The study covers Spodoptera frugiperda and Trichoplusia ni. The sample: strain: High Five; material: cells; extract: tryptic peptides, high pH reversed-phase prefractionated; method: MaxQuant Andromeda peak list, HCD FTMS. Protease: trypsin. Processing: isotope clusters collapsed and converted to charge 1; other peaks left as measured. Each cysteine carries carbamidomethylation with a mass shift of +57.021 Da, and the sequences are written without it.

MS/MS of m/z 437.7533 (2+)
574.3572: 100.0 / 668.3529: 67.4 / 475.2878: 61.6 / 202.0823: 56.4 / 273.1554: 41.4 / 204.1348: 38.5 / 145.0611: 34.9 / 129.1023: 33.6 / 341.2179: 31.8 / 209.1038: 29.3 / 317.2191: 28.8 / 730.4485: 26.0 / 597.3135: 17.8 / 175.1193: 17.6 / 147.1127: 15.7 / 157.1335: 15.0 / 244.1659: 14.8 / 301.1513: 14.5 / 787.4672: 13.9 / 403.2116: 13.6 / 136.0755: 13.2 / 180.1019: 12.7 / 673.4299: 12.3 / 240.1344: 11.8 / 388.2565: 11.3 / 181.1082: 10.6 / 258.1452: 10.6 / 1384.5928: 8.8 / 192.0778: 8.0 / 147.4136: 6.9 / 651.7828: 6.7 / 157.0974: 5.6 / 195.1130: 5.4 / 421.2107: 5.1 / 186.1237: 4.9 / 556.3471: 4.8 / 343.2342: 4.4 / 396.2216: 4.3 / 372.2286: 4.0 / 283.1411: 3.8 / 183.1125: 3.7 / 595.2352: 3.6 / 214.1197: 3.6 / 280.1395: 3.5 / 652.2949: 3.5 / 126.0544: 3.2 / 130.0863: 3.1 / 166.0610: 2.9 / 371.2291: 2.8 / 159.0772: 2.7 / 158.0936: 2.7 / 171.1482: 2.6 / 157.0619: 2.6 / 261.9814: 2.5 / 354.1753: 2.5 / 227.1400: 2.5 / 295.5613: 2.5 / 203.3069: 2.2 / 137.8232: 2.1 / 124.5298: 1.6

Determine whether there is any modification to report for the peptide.
None to report.

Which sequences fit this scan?
1. SGGVVSAIGK	99%

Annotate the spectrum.
y1-H2O = 129.10, y1-NH3 = 130.09, b2 = 145.06, y1 = 147.11, int(GV) = 157.10, int(SA) = 159.08, y2-H2O = 186.12, b3 = 202.08, y2 = 204.13, int(GGV) = 214.12, int(VSA-H2O) = 240.13, int(VSA) = 258.15, a4 = 273.16, b4-H2O = 283.14, b4 = 301.15, y3 = 317.22, y4-NH3 = 371.23, y4 = 388.26, y5 = 475.29, y6-H2O = 556.35, y6 = 574.36, y7 = 673.43, y8 = 730.45, y9 = 787.47

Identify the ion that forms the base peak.
The ion at m/z 574.3572 is y6, corresponding to the last 6 residues (VSAIGK), charge 1+.

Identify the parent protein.
Large ribosomal subunit protein mL53 (LOC118278556, A0A9R0DHM5, Spodoptera frugiperda), residues 12 to 21; it is shared, with other genes numbering 2.

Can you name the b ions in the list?
b2, b3 and b4.

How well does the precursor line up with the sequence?
The m/z calculates to 437.7533, so the error is +0.1 ppm.